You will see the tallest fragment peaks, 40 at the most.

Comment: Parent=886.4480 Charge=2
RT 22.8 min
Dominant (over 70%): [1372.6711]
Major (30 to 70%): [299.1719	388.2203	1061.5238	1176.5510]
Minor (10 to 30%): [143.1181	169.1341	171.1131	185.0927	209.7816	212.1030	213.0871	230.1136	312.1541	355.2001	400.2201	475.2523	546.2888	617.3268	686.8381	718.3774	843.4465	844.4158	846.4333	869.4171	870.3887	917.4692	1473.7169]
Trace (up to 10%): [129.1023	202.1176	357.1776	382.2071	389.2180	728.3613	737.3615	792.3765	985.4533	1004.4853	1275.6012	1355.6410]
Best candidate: AVQTPVDGSAQTAASPSGK
Match probability: 99%
Also possible: -
PTMs: none
Monoisotopic mass: 1770.8748 Da
Matched intensity: 77%
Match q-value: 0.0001
Protein: WD-40 repeat protein (TGGT1_313350, S7UT76)
Protein positions: 355-373
Neutral mass: 1770.881 Da
Annotation: 129.1023 is y1-H2O, 143.1181 is a2, 171.1131 is b2, 185.0927 is internal SP, 202.1176 is internal QT-CO, 212.1030 is internal QT-H2O, 230.1136 is internal QT, 299.1719 is b3, 312.1541 is internal PVD, 382.2071 is b4-H2O, 388.2203 is y4, 400.2201 is b4, 475.2523 is y5, 546.2888 is y6, 617.3268 is y7, 686.8381 is y15++, 718.3774 is y8, 728.3613 is y16-H2O++, 737.3615 is y16++, 846.4333 is y9, 917.4692 is y10, 1061.5238 is y12, 1176.5510 is y13, 1355.6410 is y15-NH3, 1372.6711 is y15, 1473.7169 is y16

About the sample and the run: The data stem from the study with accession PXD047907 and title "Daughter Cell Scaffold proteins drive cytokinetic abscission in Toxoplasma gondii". Derived from Toxoplasma gondii GT1. Sample conditions: material: tachyzoites. Digestion: trypsin. Acquisition instrument: Q Exactive.